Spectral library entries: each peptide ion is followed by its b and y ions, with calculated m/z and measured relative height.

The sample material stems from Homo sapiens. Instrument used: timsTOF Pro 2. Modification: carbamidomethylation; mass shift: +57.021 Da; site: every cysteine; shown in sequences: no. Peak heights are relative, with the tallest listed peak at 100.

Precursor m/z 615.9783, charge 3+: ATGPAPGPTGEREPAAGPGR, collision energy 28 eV
1221.586; 5% (b13)
936.442; 5% (b11)
887.945; 7% (y19²⁺)
837.421; 38% (y18²⁺)
836.408; 7% (b19²⁺)
808.911; 12% (y17²⁺)
807.400; 4% (b10)
760.384; 14% (y16²⁺)
754.384; 6% (y8)
750.378; 3% (b9)
724.866; 100% (y15²⁺)
676.339; 24% (y14²⁺)
659.823; 8% (b14²⁺)
649.330; 9% (b8)
647.829; 9% (y13²⁺)
625.342; 13% (y7)
611.297; 10% (b13²⁺)
599.302; 7% (y12²⁺)
552.278; 3% (b7)
548.778; 5% (y11²⁺)
528.289; 3% (y6)
520.268; 7% (y10²⁺)
495.256; 5% (b6)
457.252; 1% (y5)
455.746; 10% (y9²⁺)
398.203; 17% (b5)
386.215; 5% (y4)
327.166; 10% (b4)
313.174; 7% (y7²⁺)

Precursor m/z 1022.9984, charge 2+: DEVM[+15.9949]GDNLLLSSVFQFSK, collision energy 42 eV
1155.641; 76% (y10)
1042.557; 15% (y9)
929.473; 77% (y8)
890.356; 77% (b8)
842.441; 39% (y7)
777.272; 79% (b7)
663.229; 77% (b6)
509.272; 100% (y4)
491.181; 74% (b4)
344.145; 94% (b3)

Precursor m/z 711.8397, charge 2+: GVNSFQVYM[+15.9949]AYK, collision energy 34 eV
1276.567; 18% (b11)
1266.582; 4% (y10)
1152.539; 37% (y9)
1065.507; 82% (y8)
1042.466; 11% (b9)
918.439; 54% (y7)
895.431; 4% (b8)
790.380; 71% (y6)
732.367; 19% (b7)
691.312; 100% (y5)
633.299; 18% (b6)
528.249; 49% (y4)
505.241; 49% (b5)
381.213; 22% (y3)
358.172; 29% (b4)
310.176; 20% (y2)
271.140; 11% (b3)

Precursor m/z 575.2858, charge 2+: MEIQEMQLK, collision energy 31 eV
1018.524; 25% (y8)
1003.459; 7% (b8)
890.375; 7% (b7)
889.481; 91% (y7)
776.397; 96% (y6)
762.316; 7% (b6)
648.339; 100% (y5)
631.276; 13% (b5)
519.296; 31% (y4)
502.233; 18% (b4)
388.255; 18% (y3)
374.174; 31% (b3)
261.090; 39% (b2)
260.197; 17% (y2)

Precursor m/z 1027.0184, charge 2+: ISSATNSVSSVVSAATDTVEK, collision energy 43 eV
1290.654; 47% (b14)
1033.516; 37% (b11)
934.448; 62% (b10)
921.452; 49% (y9)
763.383; 100% (y7)
760.384; 79% (b8)
692.346; 35% (y6)
591.298; 74% (y5)
276.155; 79% (y2)

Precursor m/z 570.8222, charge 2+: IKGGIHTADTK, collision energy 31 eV
1027.553; 100% (y10)
899.458; 52% (y9)
893.484; 70% (b9)
842.437; 67% (y8)
785.415; 49% (y7)
672.331; 18% (y6)
606.372; 38% (b6)
469.313; 42% (b5)
356.229; 38% (b4)
248.160; 83% (y2)
242.186; 48% (b2)

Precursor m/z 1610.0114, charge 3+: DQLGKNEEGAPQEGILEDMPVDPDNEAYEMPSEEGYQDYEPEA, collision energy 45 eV
1658.219; 36% (b30²⁺)
1644.637; 82% (y14)
1592.699; 73% (b29²⁺)
1528.177; 55% (b28²⁺)
1513.597; 14% (y13)
1346.606; 32% (b25²⁺)
1267.591; 33% (b12)
1200.469; 27% (y10)
1183.544; 79% (b22²⁺)
1126.031; 81% (b21²⁺)
1071.427; 85% (y9)
1042.480; 95% (b10)
1027.970; 88% (b19²⁺)
971.443; 78% (b9)
851.342; 18% (y7)
785.379; 36% (b7)
723.283; 41% (y6)
656.336; 70% (b6)
608.256; 37% (y5)
542.293; 47% (b5)
445.193; 100% (y4)
414.198; 51% (b4)
316.150; 69% (y3)

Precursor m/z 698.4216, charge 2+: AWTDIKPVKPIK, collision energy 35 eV
1138.719; 20% (y10)
1039.594; 68% (b9)
1037.672; 84% (y9)
922.645; 56% (y8)
911.499; 48% (b8)
809.561; 100% (y7)
715.377; 54% (b6)
681.466; 33% (y6)
485.345; 33% (y4)
474.198; 15% (b4)
359.171; 63% (b3)
357.250; 66% (y3)
258.124; 78% (b2)